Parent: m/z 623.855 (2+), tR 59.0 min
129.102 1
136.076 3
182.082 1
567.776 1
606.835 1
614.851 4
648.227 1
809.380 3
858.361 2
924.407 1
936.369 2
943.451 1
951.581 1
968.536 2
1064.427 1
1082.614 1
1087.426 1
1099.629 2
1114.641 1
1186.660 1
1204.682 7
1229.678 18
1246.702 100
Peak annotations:
968.536  b8
614.851  p-H2O++
1246.702  p
Candidate: RAREEGIRLF
Posterior probability: 60%
Precursor neutral mass: 1245.695 Da

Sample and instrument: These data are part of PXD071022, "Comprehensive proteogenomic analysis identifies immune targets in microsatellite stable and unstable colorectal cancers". The sample analysed here came from Homo sapiens. Conditions of this sample: material: primary tumor tissue (colon); clinical group: colorectal adenocarcinoma; extract: HLA class I peptides (W6/32 immunoprecipitation). The peptides were not produced by a protease digestion step. These spectra were measured on Orbitrap Ascend.